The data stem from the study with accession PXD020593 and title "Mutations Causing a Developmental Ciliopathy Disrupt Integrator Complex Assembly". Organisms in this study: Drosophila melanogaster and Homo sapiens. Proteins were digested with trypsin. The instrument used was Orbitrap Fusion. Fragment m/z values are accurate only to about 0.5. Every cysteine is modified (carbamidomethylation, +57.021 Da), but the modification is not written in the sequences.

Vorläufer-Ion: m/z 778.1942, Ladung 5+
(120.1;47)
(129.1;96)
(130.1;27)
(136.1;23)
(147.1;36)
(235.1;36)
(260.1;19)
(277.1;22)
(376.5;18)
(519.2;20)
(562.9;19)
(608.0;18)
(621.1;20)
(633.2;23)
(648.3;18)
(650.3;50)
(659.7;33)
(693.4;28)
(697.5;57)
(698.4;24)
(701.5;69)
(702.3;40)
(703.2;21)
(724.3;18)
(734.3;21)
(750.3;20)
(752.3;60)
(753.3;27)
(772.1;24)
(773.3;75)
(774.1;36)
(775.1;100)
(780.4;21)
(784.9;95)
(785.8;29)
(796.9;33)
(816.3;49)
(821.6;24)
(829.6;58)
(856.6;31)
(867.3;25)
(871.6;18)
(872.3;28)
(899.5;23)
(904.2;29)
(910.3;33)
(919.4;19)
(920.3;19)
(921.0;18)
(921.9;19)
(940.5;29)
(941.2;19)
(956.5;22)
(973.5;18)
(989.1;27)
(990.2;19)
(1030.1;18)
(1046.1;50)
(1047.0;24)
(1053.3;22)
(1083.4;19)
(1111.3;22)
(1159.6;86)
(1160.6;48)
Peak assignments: [(147.1, "y1 +K"), (260.1, "y2 +I"), (973.5, "y8"), (856.6, "y15++"), (989.1, "y17++ +HQ"), (659.7, "y17+++"), (1111.3, "y19++ +ED"), (1159.6, "y20++ +P"), (829.6, "y22+++ +PA"), (1046.1, "y28+++"), (752.3, "b6"), (519.2, "b9++ +PGM"), (562.9, "b10++ +S"), (701.5, "b12++ +YN"), (129.1, "y1-H2O"), (120.1, "imm. F"), (136.1, "imm. Y"), (753.3, "b6 M+1")]
Proposed sequence: KFELPHPGMSYNPAPEDHQALIDQVVEREEGIIK (good)
Modified residues: none | Precursor error: -0.3 ppm | Cleavages seen: 11 of 33 | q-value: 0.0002 | Source protein: Ribosome biogenesis protein NOP53 (CG1785, Q9W3C2) | Protein's organism: Drosophila melanogaster | Neutral mass: 3885.935 Da | Residues whose order the peaks leave open: K1-H6, P7-M9, Y11-N12, P13-A14, E16-D17, H18-Q19, A20-V26, E27-I32